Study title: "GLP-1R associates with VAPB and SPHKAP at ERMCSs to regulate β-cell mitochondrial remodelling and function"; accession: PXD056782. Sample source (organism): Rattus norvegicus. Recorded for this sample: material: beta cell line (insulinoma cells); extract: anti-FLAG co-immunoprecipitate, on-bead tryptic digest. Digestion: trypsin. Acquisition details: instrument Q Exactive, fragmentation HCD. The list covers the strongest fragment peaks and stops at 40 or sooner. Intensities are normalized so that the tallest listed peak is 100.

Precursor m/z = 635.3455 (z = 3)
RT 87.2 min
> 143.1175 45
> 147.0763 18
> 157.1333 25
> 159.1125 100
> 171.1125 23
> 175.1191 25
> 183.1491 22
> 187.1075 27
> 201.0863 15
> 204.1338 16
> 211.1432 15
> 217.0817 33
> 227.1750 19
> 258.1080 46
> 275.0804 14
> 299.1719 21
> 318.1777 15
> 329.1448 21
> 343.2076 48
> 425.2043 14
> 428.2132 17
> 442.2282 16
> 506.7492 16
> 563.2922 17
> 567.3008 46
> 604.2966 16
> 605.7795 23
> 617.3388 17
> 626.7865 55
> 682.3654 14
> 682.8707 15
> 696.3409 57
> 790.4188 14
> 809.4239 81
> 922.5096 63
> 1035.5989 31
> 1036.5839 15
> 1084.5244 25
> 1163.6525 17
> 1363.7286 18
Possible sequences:
* AVQEIAEQLLLESHPAR [0.99]
Modified residues: none
Calculated mass: 1903.0163 Da
Mass error: -0.9 ppm
Explained intensity: 59%
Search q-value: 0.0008
Protein: Dystonin (Dst, A0A8I5ZQD4)
Location: 935-951
Species: Rattus norvegicus
Residues whose order the peaks leave open: A1-V2, A6-E7, S13-H14, P15-A16
Peaks accounted for: 143.1175 a(2), 171.1125 b(2), 175.1191 y(1), 201.0863 AE internal, 217.0817 ES internal, 227.1750 LL internal, 258.1080 QE internal, 299.1719 b(3), 329.1448 AEQ internal, 343.2076 y(3), 428.2132 b(4), 442.2282 QEIA internal, 567.3008 y(5), 682.3654 y(12)++, 682.8707 y(12)++ isotope, 696.3409 y(6), 809.4239 y(7), 922.5096 y(8), 1035.5989 y(9), 1163.6525 y(10), 1363.7286 y(12)